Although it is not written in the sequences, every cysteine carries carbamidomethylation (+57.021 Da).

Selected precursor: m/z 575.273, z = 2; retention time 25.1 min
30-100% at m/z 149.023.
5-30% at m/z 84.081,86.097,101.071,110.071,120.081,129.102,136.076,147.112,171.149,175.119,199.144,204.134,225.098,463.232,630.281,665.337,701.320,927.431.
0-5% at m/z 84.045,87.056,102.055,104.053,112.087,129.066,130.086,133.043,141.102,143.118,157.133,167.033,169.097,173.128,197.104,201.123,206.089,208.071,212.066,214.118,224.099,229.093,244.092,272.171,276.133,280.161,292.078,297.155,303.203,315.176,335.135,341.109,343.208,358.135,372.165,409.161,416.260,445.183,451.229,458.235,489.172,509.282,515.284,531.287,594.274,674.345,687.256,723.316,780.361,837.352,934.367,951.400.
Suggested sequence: VVNNEMCVGK
Estimated confidence: almost certain, 99%
Mods: only the fixed ones
Protein match: DUF3421 domain-containing protein (G4V6M3)
Location: 118-127
Species: Schistosoma mansoni
Stretches of unproven order: none
Matched peaks:
* 84.05 = Imm-E-H2O
* 84.08 = Imm-K-NH3
* 87.06 = Imm-N
* 102.06 = Imm-E
* 104.05 = Imm-M
* 129.10 = y1-H2O
* 130.09 = y1-NH3
* 133.04 = Imm-C(cam)
* 147.11 = y1
* 171.15 = a2
* 199.14 = b2
* 204.13 = y2
* 303.20 = y3
* 463.23 = y4
* 594.27 = y5
* 723.32 = y6
* 837.35 = y7
* 934.37 = y8-NH3
* 951.40 = y8

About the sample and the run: The sample was obtained from Schistosoma mansoni. The proteins were cleaved with trypsin.